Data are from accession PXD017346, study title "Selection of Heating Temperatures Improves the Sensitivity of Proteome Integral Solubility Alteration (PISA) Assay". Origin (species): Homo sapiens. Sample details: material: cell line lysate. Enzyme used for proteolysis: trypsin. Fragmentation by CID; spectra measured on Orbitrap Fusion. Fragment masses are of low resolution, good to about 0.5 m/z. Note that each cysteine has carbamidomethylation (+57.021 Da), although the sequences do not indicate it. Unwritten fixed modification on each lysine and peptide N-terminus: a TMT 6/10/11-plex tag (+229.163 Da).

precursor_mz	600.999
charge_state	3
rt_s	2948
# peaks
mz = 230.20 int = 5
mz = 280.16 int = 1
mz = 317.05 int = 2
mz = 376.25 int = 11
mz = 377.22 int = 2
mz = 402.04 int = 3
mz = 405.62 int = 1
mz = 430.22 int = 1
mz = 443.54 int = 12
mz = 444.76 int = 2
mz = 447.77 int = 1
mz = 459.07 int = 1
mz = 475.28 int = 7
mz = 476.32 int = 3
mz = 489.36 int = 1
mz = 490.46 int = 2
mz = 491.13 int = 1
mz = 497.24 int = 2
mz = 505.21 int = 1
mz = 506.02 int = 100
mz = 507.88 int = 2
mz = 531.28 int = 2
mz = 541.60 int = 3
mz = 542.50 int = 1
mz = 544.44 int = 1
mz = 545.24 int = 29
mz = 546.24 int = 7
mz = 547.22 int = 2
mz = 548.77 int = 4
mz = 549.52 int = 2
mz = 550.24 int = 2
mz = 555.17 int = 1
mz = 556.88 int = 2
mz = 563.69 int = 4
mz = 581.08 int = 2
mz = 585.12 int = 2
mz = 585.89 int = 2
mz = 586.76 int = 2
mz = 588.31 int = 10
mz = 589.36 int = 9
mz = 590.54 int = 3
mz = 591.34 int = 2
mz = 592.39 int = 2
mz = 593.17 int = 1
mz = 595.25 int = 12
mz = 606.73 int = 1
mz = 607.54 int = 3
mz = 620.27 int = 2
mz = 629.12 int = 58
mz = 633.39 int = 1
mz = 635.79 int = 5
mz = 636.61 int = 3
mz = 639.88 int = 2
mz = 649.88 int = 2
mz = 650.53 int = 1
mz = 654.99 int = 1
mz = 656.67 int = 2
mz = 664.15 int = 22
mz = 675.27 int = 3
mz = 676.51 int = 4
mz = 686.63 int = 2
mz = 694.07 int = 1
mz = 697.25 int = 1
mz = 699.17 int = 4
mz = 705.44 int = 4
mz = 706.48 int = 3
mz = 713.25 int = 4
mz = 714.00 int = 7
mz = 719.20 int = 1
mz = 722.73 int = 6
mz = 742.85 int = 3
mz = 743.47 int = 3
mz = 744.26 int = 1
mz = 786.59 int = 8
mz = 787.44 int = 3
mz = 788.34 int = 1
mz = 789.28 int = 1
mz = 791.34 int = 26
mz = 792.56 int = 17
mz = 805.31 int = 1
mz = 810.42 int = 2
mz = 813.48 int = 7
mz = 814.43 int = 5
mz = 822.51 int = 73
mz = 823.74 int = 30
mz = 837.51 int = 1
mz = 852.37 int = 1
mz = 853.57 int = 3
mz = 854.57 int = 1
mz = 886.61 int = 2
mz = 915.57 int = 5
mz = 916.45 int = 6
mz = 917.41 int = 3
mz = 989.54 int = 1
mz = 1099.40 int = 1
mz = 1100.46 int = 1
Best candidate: none found
Measured neutral mass: 1799.975 Da